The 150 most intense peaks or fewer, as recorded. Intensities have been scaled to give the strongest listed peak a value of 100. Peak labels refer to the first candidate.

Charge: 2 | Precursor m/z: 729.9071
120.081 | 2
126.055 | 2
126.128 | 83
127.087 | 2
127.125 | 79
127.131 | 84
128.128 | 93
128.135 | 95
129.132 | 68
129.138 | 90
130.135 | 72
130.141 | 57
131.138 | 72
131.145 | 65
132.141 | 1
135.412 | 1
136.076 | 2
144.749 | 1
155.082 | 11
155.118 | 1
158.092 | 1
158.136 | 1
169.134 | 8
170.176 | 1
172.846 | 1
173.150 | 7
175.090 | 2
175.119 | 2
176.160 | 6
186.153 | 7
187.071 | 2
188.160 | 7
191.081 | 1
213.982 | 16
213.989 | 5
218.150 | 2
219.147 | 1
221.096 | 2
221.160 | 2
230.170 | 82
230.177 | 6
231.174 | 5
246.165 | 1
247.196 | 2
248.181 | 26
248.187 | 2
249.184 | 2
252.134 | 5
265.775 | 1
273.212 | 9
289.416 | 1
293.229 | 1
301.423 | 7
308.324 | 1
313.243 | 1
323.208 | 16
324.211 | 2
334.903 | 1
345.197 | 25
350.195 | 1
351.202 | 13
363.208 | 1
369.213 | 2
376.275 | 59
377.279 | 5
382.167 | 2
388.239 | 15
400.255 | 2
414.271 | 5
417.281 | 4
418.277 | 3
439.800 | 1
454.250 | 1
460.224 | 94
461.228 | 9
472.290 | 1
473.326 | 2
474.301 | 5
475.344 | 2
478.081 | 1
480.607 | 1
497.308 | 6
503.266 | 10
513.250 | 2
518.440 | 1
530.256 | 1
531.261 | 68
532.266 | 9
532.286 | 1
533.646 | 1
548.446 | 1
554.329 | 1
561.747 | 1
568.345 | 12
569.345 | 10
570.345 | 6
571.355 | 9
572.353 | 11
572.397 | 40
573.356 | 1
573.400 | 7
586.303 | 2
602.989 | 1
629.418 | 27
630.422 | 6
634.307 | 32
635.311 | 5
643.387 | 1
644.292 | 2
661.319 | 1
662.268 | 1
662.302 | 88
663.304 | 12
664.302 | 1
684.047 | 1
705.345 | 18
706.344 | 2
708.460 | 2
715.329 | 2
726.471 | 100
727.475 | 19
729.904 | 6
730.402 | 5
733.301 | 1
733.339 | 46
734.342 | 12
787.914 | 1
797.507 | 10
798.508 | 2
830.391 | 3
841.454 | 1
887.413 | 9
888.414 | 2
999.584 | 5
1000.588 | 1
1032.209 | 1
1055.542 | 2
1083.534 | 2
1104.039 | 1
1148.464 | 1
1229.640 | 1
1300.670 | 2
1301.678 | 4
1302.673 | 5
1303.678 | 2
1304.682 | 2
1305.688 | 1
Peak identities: y1+ +K[TMT6plex] (376.275), y2+ +V (475.344), y3+ +P (572.397), y4+ +G (629.418), y5+ +P (726.471), y6+ +A (797.507), y8+ +AM (999.584), b1+ +[TMT6plex]-D (345.197), b2+ +D (460.224), b3+ +A (531.261), b4+ +M (662.302), b5+ +A (733.339), b6+ +P (830.391), b7+ +G (887.413), b9+ +PV (1083.534), b3-H2O+ (513.250), b4-H2O+ (644.292), b5-H2O+ (715.329), a3+ (503.266), a4+ (634.307), a5+ (705.345), a9+ (1055.542), precursor++ (729.904), int PG-CO (127.087), int PG (155.082), int DA (187.071), int PGP (252.134), int PGPV (351.202), whole tag (230.170), reporter (126.128), reporter (127.125), reporter (127.131), reporter (128.128), reporter (128.135), reporter (129.132), reporter (129.138), reporter (130.135), reporter (130.141), reporter (131.138), reporter (131.145), reporter M+1 (132.141), whole tag M+1 (231.174), y1+ M+1 (377.279), b2+ M+1 (461.228), b3+ M+1 (532.266), y3+ M+1 (573.400), y4+ M+1 (630.422), a4+ M+1 (635.311), b4+ M+1 (663.304), b4+ M+2 (664.302), a5+ M+1 (706.344), y5+ M+1 (727.475), precursor++ M+1 (730.402), b5+ M+1 (734.342), y6+ M+1 (798.508), b7+ M+1 (888.414), y8+ M+1 (1000.588)
Assignment: [TMT6plex]-DDAMAPGPVK[TMT6plex]
Reliability: high
Explained intensity: 85%
Bond coverage: 9 of 9
Taxon: Mus musculus

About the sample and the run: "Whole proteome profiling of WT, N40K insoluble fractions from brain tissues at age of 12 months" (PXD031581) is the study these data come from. Material from Mus musculus was analysed. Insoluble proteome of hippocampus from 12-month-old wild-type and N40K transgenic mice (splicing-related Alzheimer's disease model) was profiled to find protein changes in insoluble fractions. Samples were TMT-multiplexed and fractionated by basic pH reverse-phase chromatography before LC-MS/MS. Recorded for this sample: run type: fraction series; material: hippocampus; time: 12 months of age; extract: RIPA-insoluble fraction (8 M urea, 2% SDS); tmt mix: wild type and N40K transgenic; fraction: 30. Digested with trypsin. Tandem mass spectra were obtained on Q Exactive HF by means of HCD fragmentation.